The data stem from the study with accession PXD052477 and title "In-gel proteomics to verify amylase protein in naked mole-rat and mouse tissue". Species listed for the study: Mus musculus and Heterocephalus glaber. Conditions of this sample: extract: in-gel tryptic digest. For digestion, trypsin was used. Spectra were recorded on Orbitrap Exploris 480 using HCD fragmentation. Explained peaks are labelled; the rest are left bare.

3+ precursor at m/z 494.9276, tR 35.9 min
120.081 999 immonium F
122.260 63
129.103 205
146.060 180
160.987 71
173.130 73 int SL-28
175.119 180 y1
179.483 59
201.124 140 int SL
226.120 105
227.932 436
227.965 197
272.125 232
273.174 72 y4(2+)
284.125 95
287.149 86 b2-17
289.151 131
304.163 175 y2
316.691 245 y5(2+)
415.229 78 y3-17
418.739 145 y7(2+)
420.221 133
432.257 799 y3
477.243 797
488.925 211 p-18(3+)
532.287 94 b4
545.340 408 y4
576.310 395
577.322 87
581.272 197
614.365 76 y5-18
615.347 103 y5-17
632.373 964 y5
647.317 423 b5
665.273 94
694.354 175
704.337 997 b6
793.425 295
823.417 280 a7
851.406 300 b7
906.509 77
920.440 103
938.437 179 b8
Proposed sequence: FRVEDGFSLKER [secure, 99%]
Modified residues: none
Elemental formula: C66H103N19O20
Calculated monoisotopic mass: 1481.7627 Da
Error: -1.1 ppm
Intensity explained: 63%
Backbone bonds with an ion: 8 of 11
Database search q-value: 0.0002
Order not shown by the fragments: F1-E4
Probably co-isolated: SQIHDIVLVGGSTR/3 at m/z 494.61, with 420.221 -> y4 | 477.243 -> y5 | 576.310 -> y6 | 581.272 -> b5 | 694.354 -> b6 | 793.425 -> b7 | 906.509 -> b8